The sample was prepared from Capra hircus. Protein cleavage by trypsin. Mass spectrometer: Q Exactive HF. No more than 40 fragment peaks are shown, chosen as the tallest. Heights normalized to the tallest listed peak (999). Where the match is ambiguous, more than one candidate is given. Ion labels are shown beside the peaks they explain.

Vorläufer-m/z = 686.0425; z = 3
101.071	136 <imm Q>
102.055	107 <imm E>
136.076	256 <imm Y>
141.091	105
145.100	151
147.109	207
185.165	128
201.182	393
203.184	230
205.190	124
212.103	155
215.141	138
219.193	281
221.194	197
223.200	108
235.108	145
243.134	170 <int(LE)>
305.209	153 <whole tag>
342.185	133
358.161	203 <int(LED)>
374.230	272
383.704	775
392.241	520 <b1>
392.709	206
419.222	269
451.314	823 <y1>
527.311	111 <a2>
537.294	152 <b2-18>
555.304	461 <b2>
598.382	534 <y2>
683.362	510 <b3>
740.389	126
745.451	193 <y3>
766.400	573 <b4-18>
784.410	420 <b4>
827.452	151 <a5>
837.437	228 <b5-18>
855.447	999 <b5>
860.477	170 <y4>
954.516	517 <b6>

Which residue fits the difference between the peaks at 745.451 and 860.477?
The gap amounts to 115.026; the matching residue is aspartate (D) at residue mass 115.027.

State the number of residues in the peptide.
The peptide has 12 residues.

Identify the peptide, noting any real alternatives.
1. (itraq8)-SYQTAVLEDFFK(itraq8), probability 99%

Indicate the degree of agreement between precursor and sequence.
Taking 686.0452 as the calculated m/z, the error equals -4.0 ppm.

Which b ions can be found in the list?
b1, b2, b3, b4, b5 and b6.